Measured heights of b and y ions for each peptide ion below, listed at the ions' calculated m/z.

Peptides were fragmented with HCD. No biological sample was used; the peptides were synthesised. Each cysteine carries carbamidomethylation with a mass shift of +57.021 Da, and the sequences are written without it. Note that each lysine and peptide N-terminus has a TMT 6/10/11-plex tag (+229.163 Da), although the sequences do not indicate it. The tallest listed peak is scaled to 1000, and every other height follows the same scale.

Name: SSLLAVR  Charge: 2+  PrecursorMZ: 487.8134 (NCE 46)
```
175.119 <1000> [y(1)]
274.187 <70> [y(2)]
317.202 <130> [b(1)]
345.224 <70> [y(3)]
404.234 <420> [b(2)]
458.309 <40> [y(4)]
517.318 <640> [b(3)]
571.393 <20> [y(5)]
630.402 <350> [b(4)]
658.425 <40> [y(6)]
701.440 <100> [b(5)]
```

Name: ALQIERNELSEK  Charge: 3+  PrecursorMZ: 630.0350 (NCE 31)
```
301.207 <152> [b(1)]
376.276 <283> [y(1)]
414.291 <152> [b(2)]
470.793 <261> [b(6)(2+)]
505.318 <174> [y(2)]
527.814 <152> [b(7)(2+)]
542.350 <239> [b(3)]
552.814 <413> [y(7)(2+)]
592.350 <1000> [y(3)]
617.335 <43> [y(8)(2+)]
648.877 <130> [b(9)(2+)]
655.434 <196> [b(4)]
673.878 <87> [y(9)(2+)]
692.393 <65> [b(10)(2+)]
705.434 <413> [y(4)]
737.907 <196> [y(10)(2+)]
756.915 <196> [b(11)(2+)]
784.477 <370> [b(5)]
794.449 <304> [y(11)(2+)]
834.477 <152> [y(5)]
948.520 <196> [y(6)]
```

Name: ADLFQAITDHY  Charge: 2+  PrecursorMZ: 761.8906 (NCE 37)
```
182.081 <10> [y(1)]
301.207 <70> [b(1)]
319.140 <400> [y(2)]
416.234 <340> [b(2)]
434.167 <100> [y(3)]
529.318 <430> [b(3)]
535.215 <130> [y(4)]
648.299 <30> [y(5)]
671.354 <70> [b(10)(2+)]
676.387 <510> [b(4)]
719.336 <40> [y(6)]
804.445 <740> [b(5)]
875.482 <1000> [b(6)]
988.567 <300> [b(7)]
994.463 <10> [y(8)]
1089.614 <90> [b(8)]
1107.547 <20> [y(9)]
1204.641 <460> [b(9)]
1222.574 <20> [y(10)]
```

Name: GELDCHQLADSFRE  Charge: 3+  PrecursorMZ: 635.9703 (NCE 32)
```
148.060 <40> [y(1)]
287.192 <10> [b(1)]
304.162 <20> [y(2)]
416.234 <100> [b(2)]
451.230 <40> [y(3)]
471.221 <260> [b(6)(2+)]
529.318 <90> [b(3)]
535.250 <750> [b(7)(2+)]
538.262 <430> [y(4)]
551.767 <110> [y(9)(2+)]
591.792 <170> [b(8)(2+)]
627.311 <90> [b(9)(2+)]
631.783 <150> [y(10)(2+)]
644.345 <1000> [b(4)]
653.289 <200> [y(5)]
684.824 <90> [b(10)(2+)]
724.326 <560> [y(6)]
728.340 <10> [b(11)(2+)]
745.838 <20> [y(12)(2+)]
804.376 <630> [b(5)]
810.360 <30> [y(13)(2+)]
837.410 <750> [y(7)]
941.435 <130> [b(6)]
965.469 <420> [y(8)]
1102.528 <30> [y(9)]
```

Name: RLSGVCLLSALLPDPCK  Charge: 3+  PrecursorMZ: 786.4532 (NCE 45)
```
268.657 <10> [y(2)(2+)]
317.183 <150> [y(3)(2+)]
322.208 <20> [b(4)(2+)]
371.742 <30> [b(5)(2+)]
376.276 <350> [y(1)]
386.271 <50> [b(1)]
451.758 <550> [b(6)(2+)]
508.300 <410> [b(7)(2+)]
536.306 <310> [y(2)]
564.842 <290> [b(8)(2+)]
608.358 <250> [b(9)(2+)]
615.342 <20> [y(9)(2+)]
633.359 <1000> [y(3)]
643.409 <30> [b(4)]
643.876 <40> [b(10)(2+)]
742.477 <50> [b(5)]
748.386 <70> [y(4)]
845.439 <110> [y(5)]
886.486 <40> [y(14)(2+)]
902.508 <100> [b(6)]
958.523 <10> [y(6)]
1015.592 <120> [b(7)]
1128.676 <30> [b(8)]
1215.708 <50> [b(9)]
1286.745 <60> [b(10)]
1399.829 <20> [b(11)]
```

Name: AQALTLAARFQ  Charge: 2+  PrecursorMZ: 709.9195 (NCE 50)
```
147.076 <330> [y(1)]
294.145 <240> [y(2)]
301.207 <740> [b(1)]
429.266 <900> [b(2)]
450.246 <60> [y(3)]
500.303 <1000> [b(3)]
521.283 <50> [y(4)]
592.320 <70> [y(5)]
613.387 <550> [b(4)]
705.404 <30> [y(6)]
714.435 <520> [b(5)]
806.452 <30> [y(7)]
827.519 <80> [b(6)]
898.556 <30> [b(7)]
969.593 <20> [b(8)]
990.573 <20> [y(9)]
```

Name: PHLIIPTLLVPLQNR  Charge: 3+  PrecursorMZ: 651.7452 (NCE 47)
```
175.119 <160> [y(1)]
232.645 <200> [b(2)(2+)]
289.187 <390> [b(3)(2+)]
314.182 <40> [y(5)(2+)]
327.223 <10> [b(1)]
345.729 <220> [b(4)(2+)]
402.271 <80> [b(5)(2+)]
417.220 <90> [y(3)]
464.282 <1000> [b(2)]
530.305 <90> [y(4)]
577.366 <890> [b(3)]
627.357 <620> [y(5)]
690.450 <610> [b(4)]
726.426 <160> [y(6)]
803.534 <310> [b(5)]
839.510 <120> [y(7)]
952.594 <50> [y(8)]
1001.635 <10> [b(7)]
1053.641 <30> [y(9)]
1150.694 <60> [y(10)]
```

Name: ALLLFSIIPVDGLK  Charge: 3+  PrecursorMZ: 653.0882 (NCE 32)
```
376.276 <410> [y(1)]
429.268 <400> [y(6)(2+)]
485.810 <40> [y(7)(2+)]
489.360 <110> [y(2)]
527.375 <110> [b(3)]
546.381 <250> [y(3)]
640.460 <230> [b(4)]
661.408 <300> [y(4)]
760.477 <80> [y(5)]
787.528 <150> [b(5)]
857.529 <1000> [y(6)]
874.560 <300> [b(6)]
970.613 <140> [y(7)]
987.644 <220> [b(7)]
1100.728 <170> [b(8)]
```